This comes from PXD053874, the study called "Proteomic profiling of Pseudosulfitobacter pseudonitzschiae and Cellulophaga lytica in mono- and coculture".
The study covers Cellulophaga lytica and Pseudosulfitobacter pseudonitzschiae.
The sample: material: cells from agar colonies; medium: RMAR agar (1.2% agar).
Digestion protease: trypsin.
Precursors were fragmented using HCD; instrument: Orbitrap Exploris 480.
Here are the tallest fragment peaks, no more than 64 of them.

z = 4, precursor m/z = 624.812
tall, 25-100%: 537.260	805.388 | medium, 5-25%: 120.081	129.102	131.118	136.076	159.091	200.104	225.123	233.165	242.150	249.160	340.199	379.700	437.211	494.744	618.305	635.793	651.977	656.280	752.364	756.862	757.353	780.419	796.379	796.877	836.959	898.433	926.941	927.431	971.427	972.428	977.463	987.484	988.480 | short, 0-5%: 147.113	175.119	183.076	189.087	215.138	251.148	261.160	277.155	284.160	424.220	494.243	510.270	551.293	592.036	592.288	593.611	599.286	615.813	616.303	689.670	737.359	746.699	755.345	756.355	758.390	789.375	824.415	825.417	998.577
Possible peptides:
1) LQSTITGWPGGKPNADDSNRPER [almost certain, 99%]
Formula: C105H166N34O37
Calculated mass: 2495.2153 Da
Intensity explained: 54%
Cleavages seen: 11 of 22
Species: Cellulophaga lytica
Measured neutral mass: 2495.219 Da
Ion assignments:
Imm-W	159.091
y1+	175.119
int ST	189.087
int TI	215.138
b2-NH3+	225.123
b2+	242.150
int KPN	340.199
y6++	379.700
y7++	437.211
y15+++	537.260
int PGGKPN	551.293
y16+++	599.286
y11++	635.793
y18+++	651.977
y19+++	689.670
y21+++	752.364
y14++	756.862
y6+	758.390
y15-H2O++	796.379
y15-NH3++	796.877
y15++	805.388
y16++	898.433
y17++	926.941
y8-NH3+	971.427
y18++	977.463